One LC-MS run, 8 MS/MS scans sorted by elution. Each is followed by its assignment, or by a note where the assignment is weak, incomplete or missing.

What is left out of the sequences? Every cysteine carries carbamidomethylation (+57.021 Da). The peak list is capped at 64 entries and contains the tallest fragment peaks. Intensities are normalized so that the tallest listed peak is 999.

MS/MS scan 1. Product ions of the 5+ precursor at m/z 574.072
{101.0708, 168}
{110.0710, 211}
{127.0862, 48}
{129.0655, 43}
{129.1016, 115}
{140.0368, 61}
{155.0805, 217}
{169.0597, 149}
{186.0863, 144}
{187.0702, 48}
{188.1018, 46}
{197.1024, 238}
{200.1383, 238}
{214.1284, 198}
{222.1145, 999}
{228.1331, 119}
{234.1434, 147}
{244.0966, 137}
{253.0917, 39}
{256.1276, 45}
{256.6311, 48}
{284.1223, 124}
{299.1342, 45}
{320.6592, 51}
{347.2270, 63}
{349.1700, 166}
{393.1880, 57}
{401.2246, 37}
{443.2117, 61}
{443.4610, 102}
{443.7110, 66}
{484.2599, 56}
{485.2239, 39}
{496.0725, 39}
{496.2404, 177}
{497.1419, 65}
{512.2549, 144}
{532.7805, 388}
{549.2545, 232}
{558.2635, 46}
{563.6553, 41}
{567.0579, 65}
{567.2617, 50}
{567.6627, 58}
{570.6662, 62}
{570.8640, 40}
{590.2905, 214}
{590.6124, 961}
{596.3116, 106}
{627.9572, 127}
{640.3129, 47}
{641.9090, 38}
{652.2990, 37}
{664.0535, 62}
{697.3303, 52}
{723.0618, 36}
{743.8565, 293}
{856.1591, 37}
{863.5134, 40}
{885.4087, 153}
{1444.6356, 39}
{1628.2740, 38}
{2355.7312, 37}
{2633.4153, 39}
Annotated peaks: {"596.3116": "y6", "532.7805": "y11++", "590.2905": "y12++ +D", "743.8565": "y15++ +P[+15.9949]GH", "496.2404": "y15+++", "558.2635": "y17+++ +GE", "885.4087": "y18++ +P", "590.6124": "y18+++", "652.2990": "y20+++ +GQ", "214.1284": "b2 +GR", "512.2549": "b5 +P[+15.9949]GQ", "256.6311": "b5++", "640.3129": "b6 +Q", "320.6592": "b6++", "697.3303": "b7 +G", "349.1700": "b7++", "485.2239": "b10++ +SQG", "549.2545": "b11++ +Q", "197.1024": "b2-NH3", "484.2599": "a5", "570.6662": "precursor-NH3^5", "127.0862": "int. PG-CO", "155.0805": "int. PG", "169.0597": "int. GE-H2O", "186.0863": "int. GQ", "187.0702": "int. GE", "253.0917": "int. HD", "256.1276": "int. GTP", "284.1223": "int. PGE", "299.1342": "int. P[+15.9949]GQ", "101.0708": "imm. Q", "110.0710": "imm. H", "570.8640": "precursor-NH3^5 M+1"}
Interpretation: GRP[+15.9949]GQQGSQGQPGEP[+15.9949]GHDGTPGRP[+15.9949]GPPGR
Reliability: 20%
Other contenders: GRP[+15.9949]GQQGSQGQPGEP[+15.9949]GHDGTPGRPGPP[+15.9949]GR 20%
The fragments leave the site open.

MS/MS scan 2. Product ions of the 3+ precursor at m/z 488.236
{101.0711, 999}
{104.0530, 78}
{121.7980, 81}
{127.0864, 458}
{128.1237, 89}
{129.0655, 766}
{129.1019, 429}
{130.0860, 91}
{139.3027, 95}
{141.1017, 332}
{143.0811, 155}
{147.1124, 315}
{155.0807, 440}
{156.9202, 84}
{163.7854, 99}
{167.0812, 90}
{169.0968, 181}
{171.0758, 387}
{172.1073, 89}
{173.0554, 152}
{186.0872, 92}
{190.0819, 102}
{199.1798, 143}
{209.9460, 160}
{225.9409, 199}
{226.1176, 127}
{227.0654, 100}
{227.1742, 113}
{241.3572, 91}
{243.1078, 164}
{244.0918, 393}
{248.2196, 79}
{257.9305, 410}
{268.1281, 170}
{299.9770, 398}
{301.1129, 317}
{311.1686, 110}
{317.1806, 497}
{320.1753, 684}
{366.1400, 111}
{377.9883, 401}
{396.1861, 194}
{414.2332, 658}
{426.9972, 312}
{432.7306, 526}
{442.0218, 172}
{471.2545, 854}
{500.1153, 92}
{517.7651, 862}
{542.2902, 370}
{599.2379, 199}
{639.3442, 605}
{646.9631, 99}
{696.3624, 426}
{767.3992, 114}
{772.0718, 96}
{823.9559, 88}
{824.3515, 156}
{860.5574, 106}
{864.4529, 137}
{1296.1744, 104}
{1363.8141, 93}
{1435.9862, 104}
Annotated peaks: {"147.1124": "y1 +K", "317.1806": "y3 +P[+15.9949]G", "414.2332": "y4 +P", "471.2545": "y5 +G", "542.2902": "y6 +A", "639.3442": "y7 +P", "320.1753": "y7++", "696.3624": "y8 +G", "767.3992": "y9 +A", "864.4529": "y10 +P", "432.7306": "y10++", "517.7651": "y12++ +P[+15.9949]G", "129.0655": "b2 +GA", "244.0918": "b3 +D", "301.1129": "b4 +G", "599.2379": "b7 +QP[+15.9949]G", "824.3515": "b10 +PAG", "129.1019": "y1-H2O", "130.0860": "y1-NH3", "101.0711": "a2", "127.0864": "int. GP-CO", "141.1017": "int. PA-CO", "143.0811": "int. P[+15.9949]G-CO", "155.0807": "int. GP", "169.0968": "int. PA", "171.0758": "int. P[+15.9949]G", "173.0554": "int. DG", "186.0872": "int. GQ", "226.1176": "int. GPA", "268.1281": "int. P[+15.9949]GP", "396.1861": "int. QP[+15.9949]GP"}
Interpretation: GADGQP[+15.9949]GPAGPAGPP[+15.9949]GK
Reliability: 75%
Other contenders: none in contention

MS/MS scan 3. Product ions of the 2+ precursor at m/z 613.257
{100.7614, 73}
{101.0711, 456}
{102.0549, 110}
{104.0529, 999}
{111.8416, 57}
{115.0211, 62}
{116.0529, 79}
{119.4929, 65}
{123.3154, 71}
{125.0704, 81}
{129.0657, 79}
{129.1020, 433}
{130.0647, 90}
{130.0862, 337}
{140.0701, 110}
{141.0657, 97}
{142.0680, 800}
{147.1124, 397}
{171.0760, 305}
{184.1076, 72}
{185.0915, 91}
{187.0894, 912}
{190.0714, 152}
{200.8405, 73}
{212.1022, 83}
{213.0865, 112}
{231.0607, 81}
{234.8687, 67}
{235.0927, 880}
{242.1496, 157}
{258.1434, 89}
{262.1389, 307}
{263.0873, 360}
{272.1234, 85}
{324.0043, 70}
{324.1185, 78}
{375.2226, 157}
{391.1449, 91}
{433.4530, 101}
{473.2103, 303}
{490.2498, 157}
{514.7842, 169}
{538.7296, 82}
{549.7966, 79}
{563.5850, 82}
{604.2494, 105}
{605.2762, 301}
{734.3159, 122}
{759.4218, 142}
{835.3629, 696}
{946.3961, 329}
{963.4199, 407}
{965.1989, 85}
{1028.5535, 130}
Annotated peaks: {"147.1124": "y1 +K", "262.1389": "y2 +D", "375.2226": "y3 +L", "490.2498": "y4 +D", "605.2762": "y5 +N[+0.9840]", "734.3159": "y6 +E", "835.3629": "y7 +T", "963.4199": "y8 +Q", "263.0873": "b2 +MM", "391.1449": "b3 +Q", "129.1020": "y1-H2O", "130.0862": "y1-NH3", "946.3961": "y8-NH3", "473.2103": "y8-H2O++", "538.7296": "y9-H2O++", "235.0927": "a2", "604.2494": "precursor-H2O++", "231.0607": "int. N[+0.9840]D", "101.0711": "imm. Q", "102.0549": "imm. E", "104.0529": "imm. M"}
Interpretation: MMQTEN[+0.9840]DLDK
Reliability: 99%
Other contenders: none in contention
Share of listed intensity explained: 60%
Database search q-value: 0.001
Stretches of unproven order: none

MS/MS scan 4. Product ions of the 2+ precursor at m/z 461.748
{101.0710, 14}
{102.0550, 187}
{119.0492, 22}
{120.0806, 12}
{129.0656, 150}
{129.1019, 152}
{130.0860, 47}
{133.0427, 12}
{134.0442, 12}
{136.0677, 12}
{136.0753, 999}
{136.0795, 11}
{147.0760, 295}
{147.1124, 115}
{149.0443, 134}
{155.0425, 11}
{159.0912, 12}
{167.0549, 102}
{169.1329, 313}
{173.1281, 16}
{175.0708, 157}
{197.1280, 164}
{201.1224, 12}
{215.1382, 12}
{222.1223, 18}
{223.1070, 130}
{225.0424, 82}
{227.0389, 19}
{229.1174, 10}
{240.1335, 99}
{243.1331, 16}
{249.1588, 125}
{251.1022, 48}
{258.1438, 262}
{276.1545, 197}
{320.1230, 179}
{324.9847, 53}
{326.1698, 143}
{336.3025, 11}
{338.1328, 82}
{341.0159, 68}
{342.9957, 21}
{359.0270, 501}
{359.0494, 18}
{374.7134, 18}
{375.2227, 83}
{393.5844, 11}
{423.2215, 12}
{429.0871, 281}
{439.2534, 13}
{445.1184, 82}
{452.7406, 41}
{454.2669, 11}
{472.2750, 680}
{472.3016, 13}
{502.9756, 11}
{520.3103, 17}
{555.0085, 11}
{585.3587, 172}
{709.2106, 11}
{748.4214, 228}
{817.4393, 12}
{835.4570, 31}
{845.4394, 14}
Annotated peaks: {"147.1124": "y1 +K", "276.1545": "y2 +E", "375.2227": "y3 +V", "472.2750": "y4 +P", "585.3587": "y5 +I", "748.4214": "y6 +Y", "374.7134": "y6++", "835.4570": "y7 +S", "175.0708": "b2 +SS", "338.1328": "b3 +Y", "129.1019": "y1-H2O", "130.0860": "y1-NH3", "258.1438": "y2-H2O", "454.2669": "y4-H2O", "817.4393": "y7-H2O", "320.1230": "b3-H2O", "147.0760": "a2", "452.7406": "precursor-H2O++", "169.1329": "int. PV-CO", "197.1280": "int. PV", "201.1224": "int. VE-CO", "223.1070": "int. SY-CO", "229.1174": "int. VE", "251.1022": "int. SY", "326.1698": "int. PVE", "439.2534": "int. IPVE", "102.0550": "imm. E", "136.0753": "imm. Y"}
Interpretation: SSYIPVEK
Reliability: 99%
Other contenders: none in contention
Share of listed intensity explained: 70%
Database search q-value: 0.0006
Stretches of unproven order: none

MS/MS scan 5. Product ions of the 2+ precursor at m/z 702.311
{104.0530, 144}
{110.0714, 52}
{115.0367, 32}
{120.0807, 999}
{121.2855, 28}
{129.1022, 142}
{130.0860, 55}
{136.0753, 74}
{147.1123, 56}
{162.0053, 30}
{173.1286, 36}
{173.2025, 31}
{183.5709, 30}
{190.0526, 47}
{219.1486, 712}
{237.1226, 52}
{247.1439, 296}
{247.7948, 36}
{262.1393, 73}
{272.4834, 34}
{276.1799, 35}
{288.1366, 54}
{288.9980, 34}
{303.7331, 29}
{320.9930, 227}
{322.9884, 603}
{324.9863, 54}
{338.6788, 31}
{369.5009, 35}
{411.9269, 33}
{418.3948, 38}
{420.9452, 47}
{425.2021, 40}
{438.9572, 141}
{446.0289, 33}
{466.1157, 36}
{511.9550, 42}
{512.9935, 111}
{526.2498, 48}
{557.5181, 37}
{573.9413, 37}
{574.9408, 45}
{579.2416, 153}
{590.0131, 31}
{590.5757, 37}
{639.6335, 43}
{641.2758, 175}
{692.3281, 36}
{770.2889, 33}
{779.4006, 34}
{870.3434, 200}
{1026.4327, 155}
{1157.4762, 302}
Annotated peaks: {"147.1123": "y1 +K", "262.1393": "y2 +D", "425.2021": "y3 +Y", "526.2498": "y4 +T", "641.2758": "y5 +D", "870.3434": "y7 +NN[+0.9840]", "1026.4327": "y9 +GV", "1157.4762": "y10 +M", "579.2416": "y10++", "247.1439": "b2 +FV", "129.1022": "y1-H2O", "130.0860": "y1-NH3", "219.1486": "a2", "288.1366": "int. VMG", "104.0530": "imm. M", "120.0807": "imm. F", "136.0753": "imm. Y"}
Interpretation: FVMGVNN[+0.9840]DTYDK
Reliability: 75%
Other contenders: FVMGVN[+0.9840]NDTYDK 20%
The fragments leave the site open.

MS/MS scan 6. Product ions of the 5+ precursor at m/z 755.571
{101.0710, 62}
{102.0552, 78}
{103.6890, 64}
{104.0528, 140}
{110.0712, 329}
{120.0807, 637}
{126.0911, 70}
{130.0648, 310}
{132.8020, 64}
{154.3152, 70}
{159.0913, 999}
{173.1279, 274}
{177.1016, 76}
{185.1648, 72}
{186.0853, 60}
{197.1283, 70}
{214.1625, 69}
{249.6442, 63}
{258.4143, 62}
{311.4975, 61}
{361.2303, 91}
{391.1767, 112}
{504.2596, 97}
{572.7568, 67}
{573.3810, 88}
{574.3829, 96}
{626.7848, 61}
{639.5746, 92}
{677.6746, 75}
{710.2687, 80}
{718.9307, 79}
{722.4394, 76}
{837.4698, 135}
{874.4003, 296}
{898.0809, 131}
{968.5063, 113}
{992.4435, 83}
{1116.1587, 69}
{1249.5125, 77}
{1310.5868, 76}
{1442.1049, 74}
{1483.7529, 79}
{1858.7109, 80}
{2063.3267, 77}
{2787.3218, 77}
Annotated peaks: {"722.4394": "y6", "837.4698": "y7 +D", "968.5063": "y8 +M", "391.1767": "b3 +FGW", "504.2596": "b4 +I", "1310.5868": "b23++", "2787.3218": "b25-NH3", "177.1016": "a2", "101.0710": "imm. Q", "102.0552": "imm. E", "104.0528": "imm. M", "110.0712": "imm. H", "120.0807": "imm. F", "159.0913": "imm. W"}
Interpretation: FGWIGFGGEGVHHEPLVHYEQNEALMDTLTFIK via the M+2 peak
Reliability: 60%
Other contenders: none in contention

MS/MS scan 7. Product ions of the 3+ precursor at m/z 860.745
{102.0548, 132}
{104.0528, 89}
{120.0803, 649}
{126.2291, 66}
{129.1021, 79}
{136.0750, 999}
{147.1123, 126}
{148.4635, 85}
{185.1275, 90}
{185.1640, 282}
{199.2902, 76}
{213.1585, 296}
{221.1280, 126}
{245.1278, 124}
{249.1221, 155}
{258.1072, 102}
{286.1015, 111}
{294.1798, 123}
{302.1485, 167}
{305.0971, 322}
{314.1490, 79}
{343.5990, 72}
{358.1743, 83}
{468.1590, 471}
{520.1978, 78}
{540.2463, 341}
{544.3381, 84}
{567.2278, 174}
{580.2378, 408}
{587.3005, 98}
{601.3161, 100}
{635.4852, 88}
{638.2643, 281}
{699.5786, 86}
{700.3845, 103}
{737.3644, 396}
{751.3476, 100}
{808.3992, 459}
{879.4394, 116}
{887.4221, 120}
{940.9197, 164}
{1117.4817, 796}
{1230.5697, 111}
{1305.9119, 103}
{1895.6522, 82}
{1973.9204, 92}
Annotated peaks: {"147.1123": "y1 +K", "294.1798": "y2 +F", "540.2463": "y4 +DM", "887.4221": "y7 +TFV", "1117.4817": "y9 +N[+0.9840]D", "1230.5697": "y10 +L", "940.9197": "y16++", "213.1585": "b2 +VL", "587.3005": "b6", "700.3845": "b7 +L", "129.1021": "y1-H2O", "185.1640": "a2", "185.1275": "int. LA", "221.1280": "int. TF-CO", "245.1278": "int. PF", "249.1221": "int. TF", "302.1485": "int. PFG", "580.2378": "int. PFGYD", "102.0548": "imm. E", "104.0528": "imm. M", "120.0803": "imm. F", "136.0750": "imm. Y"}
Interpretation: VLASSELPFGYDALN[+0.9840]DTFVDMFK
Reliability: 85%
Other contenders: none in contention
Share of listed intensity explained: 60%
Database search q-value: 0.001
Stretches of unproven order: V1-L2, A3-E6, P8-A13, N15-D16, T17-V19, D20-M21

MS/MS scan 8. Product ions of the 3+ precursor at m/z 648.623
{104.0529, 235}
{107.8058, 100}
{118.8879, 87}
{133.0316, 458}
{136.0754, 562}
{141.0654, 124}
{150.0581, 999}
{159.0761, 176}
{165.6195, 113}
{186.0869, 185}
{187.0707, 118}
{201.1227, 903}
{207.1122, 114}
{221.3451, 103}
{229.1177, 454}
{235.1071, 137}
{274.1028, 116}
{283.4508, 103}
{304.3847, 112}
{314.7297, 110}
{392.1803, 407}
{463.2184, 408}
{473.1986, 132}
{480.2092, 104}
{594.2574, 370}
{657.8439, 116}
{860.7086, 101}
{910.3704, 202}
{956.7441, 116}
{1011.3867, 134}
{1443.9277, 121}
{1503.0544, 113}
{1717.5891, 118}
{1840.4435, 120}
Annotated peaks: {"150.0581": "y1 +M", "229.1177": "b2 +DL", "392.1803": "b3 +Y", "463.2184": "b4 +A", "594.2574": "b5 +M", "910.3704": "b8 +MGQ", "201.1227": "a2", "141.0654": "int. AS-H2O", "159.0761": "int. AS", "186.0869": "int. GQ", "187.0707": "int. DA", "207.1122": "int. YA-CO", "235.1071": "int. YA", "274.1028": "int. ASD", "104.0529": "imm. M", "136.0754": "imm. Y"}
Interpretation: DLYAMMGQIASDAQIDAM
Reliability: 90%
Other contenders: none in contention
Share of listed intensity explained: 70%
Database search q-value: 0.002
Stretches of unproven order: D1-L2, M6-Q8, I9-A17

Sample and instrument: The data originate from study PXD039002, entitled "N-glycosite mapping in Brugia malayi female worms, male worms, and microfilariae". The sample was sourced from Brugia malayi. For digestion, trypsin was used. The instrument in this experiment was Q Exactive; ions were fragmented by HCD.